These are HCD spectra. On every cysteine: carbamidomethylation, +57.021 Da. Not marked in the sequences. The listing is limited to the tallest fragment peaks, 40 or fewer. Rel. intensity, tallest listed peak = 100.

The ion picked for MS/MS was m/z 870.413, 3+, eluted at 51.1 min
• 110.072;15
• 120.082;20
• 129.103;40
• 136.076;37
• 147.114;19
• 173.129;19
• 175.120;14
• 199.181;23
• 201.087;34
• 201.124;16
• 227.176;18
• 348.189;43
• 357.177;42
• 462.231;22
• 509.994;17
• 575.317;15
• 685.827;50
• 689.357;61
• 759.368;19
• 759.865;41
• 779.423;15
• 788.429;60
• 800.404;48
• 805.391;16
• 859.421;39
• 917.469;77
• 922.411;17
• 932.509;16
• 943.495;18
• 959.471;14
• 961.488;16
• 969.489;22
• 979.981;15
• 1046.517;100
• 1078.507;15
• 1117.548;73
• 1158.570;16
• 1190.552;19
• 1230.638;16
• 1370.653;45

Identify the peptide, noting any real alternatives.
IDQFTADMLGSAELAEEVNLNGSGK
P(correct): 90%
Next best: n/a

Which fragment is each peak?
{"147.114": "y1 +K", "348.189": "y4 +GSG", "462.231": "y5 +N", "575.317": "y6 +L", "689.357": "y7 +N", "788.429": "y8 +V", "917.469": "y9 +E", "1046.517": "y10 +E", "1117.548": "y11 +A", "1230.638": "y12 +L", "759.368": "y15(2+) +SAE", "357.177": "b3 +IDQ", "922.411": "b8", "129.103": "y1-18", "201.124": "a2", "201.087": "internal-AE", "120.082": "F immonium"}

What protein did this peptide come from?
T-complex protein 1 subunit delta (CCT4, P50991), residues 348 to 372.

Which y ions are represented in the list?
y1, y4, y5, y6, y7, y8, y9, y10, y11, y12 and y15.